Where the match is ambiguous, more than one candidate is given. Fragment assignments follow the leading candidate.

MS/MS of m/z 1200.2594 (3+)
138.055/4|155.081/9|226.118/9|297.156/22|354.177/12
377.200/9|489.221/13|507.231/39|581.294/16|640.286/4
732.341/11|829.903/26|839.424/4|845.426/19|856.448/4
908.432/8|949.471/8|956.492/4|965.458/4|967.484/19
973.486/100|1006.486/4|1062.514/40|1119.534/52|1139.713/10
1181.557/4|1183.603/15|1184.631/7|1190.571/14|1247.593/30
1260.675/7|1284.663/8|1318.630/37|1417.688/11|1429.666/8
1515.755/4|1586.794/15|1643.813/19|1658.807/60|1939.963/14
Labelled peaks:
973.486,b11
1658.807,y18
1119.534,y11
1062.514,y10
507.231,b6
1318.630,y14
1247.593,y13
829.903,y18²⁺
297.156,internal PAQ
845.426,b10
1643.813,b19
581.294,y5
1586.794,b18
1939.963,b22
1190.571,y12
489.221,b6-H2O
354.177,internal GPAQ
1417.688,y15
732.341,b9
155.081,internal GP
226.118,internal QP
377.200,y3
1284.663,b14
908.432,y8
1515.755,b17
965.458,y9
1006.486,y22²⁺
Proposed sequence: HGGPSAPGALQPLTSGSAGPAQPGSVAGAGPGPTEGFTEK as its M+1 isotope (90%)
Modified residues: none
Formula: C155H241N45O54
Theoretical neutral mass: 3596.7496 Da
Bond coverage: 19 of 39
Species: Homo sapiens
Observed mass: 3597.756 Da (M+1 peak)

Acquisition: Biological source: Homo sapiens. Experimental condition: material: bladder tissue; method: LC-MS/MS, Q Exactive HF. The protease here was trypsin. The fragmentation method was HCD.